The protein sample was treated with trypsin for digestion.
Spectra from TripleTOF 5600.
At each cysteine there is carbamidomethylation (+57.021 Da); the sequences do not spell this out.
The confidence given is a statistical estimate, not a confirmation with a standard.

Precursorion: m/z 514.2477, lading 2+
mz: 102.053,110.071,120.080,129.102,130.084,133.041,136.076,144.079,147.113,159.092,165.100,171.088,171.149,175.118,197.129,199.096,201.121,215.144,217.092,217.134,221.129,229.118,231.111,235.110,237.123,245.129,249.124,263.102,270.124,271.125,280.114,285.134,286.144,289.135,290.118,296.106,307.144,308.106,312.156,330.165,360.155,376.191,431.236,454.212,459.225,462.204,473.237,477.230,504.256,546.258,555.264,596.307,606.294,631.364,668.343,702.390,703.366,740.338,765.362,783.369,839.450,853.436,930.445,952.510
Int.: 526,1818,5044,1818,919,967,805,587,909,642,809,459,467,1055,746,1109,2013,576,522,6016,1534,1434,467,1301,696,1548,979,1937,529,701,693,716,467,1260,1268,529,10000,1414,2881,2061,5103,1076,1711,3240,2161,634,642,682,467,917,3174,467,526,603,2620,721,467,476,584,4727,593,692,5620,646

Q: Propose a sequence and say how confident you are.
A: PFDLTFCK
ID confidence: 90%
Competing matches: none in contention

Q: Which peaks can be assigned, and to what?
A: 147.11 is y1, 307.14 is y2, 454.21 is y3, 555.26 is y4, 668.34 is y5, 783.37 is y6, 930.45 is y7, 245.13 is b2, 360.16 is b3, 473.24 is b4, 129.10 is y1-H2O, 289.14 is y2-H2O, 290.12 is y2-NH3, 765.36 is y6-H2O, 217.13 is a2, 221.13 is internal TF-CO, 229.12 is internal DL, 231.11 is internal TF-H2O, 235.11 is internal FD-CO, 249.12 is internal TF, 263.10 is internal FD, 280.11 is internal FC-CO, 308.11 is internal FC, 312.16 is internal DLT-H2O, 330.17 is internal DLT, 120.08 is F immonium, 133.04 is C(cam) immonium

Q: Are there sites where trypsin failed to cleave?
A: There are none.

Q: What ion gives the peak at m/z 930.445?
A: The identity of the m/z 930.445 peak is y7: the last 7 residues (FDLTFCK), charge 1+.